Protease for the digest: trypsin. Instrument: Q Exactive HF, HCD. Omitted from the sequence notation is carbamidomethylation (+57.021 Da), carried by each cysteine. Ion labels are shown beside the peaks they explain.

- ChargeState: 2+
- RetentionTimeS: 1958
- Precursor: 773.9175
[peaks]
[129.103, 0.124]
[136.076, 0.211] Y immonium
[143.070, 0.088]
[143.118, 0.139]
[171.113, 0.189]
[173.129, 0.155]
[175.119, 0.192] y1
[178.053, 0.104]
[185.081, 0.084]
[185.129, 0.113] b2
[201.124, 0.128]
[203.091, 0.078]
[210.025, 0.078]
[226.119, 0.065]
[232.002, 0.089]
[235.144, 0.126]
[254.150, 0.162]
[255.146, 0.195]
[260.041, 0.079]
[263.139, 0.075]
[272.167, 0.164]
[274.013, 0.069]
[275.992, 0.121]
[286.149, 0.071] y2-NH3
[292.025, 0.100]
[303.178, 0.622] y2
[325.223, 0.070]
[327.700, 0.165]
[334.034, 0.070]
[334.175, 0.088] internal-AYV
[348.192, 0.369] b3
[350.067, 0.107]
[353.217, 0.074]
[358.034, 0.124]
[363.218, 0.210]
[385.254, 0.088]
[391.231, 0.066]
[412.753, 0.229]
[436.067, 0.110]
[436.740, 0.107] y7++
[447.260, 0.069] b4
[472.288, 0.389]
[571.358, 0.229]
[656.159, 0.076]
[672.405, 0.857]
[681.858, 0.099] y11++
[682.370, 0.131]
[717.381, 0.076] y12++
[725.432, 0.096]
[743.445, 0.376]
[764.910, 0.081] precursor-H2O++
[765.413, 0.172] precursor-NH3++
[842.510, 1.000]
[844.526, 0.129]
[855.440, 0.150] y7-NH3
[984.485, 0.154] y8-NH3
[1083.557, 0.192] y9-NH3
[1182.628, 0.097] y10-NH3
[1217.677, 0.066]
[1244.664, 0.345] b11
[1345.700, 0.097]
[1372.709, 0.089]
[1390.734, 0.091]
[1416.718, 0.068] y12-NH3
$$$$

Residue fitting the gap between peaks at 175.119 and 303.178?
The step is 128.059; glutamine (Q) has residue mass 128.059 and matches it.

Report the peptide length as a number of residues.
Peptide length = 13 residues.

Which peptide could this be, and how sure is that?
IAYVVENARVEQR
Estimated probability: 0.99
Other contenders: n/a

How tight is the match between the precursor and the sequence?
That is an error of -3.8 ppm, since the calculated m/z is 773.9204.

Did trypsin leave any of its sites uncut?
1, located after R9.

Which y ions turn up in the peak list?
y1, y2, y7, y11 and y12.

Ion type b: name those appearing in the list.
b2, b3, b4 and b11.